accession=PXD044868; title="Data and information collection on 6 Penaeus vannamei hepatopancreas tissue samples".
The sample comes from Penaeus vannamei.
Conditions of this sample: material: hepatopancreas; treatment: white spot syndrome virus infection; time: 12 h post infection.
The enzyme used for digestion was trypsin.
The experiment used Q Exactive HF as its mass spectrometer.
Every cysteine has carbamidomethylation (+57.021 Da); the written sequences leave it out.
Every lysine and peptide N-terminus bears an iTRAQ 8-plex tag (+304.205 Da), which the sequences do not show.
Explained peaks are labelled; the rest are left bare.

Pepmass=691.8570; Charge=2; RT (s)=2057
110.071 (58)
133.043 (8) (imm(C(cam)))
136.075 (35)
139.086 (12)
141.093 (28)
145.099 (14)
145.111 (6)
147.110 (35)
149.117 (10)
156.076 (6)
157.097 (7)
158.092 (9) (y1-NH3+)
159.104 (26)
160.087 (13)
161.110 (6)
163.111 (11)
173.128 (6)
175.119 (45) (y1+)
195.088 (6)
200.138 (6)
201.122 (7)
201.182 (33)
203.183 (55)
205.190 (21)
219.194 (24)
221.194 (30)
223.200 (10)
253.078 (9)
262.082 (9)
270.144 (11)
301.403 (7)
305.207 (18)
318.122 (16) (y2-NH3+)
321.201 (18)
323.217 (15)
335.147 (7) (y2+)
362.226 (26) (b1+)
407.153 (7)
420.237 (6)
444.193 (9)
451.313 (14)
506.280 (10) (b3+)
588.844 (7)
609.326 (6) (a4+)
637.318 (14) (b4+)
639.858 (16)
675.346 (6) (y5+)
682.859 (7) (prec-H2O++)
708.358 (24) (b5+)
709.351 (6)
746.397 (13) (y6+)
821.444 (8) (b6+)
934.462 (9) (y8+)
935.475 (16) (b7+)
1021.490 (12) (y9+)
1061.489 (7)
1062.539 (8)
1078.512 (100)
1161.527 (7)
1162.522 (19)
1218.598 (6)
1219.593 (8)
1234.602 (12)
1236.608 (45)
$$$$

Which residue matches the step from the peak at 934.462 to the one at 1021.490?
The gap equals 87.028 and corresponds to serine (S), which has a residue mass of 87.032.

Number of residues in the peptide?
Its length is 10 residues.

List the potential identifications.
  GSGMALNLCR - 99%

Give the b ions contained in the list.
b1, b3, b4, b5, b6 and b7.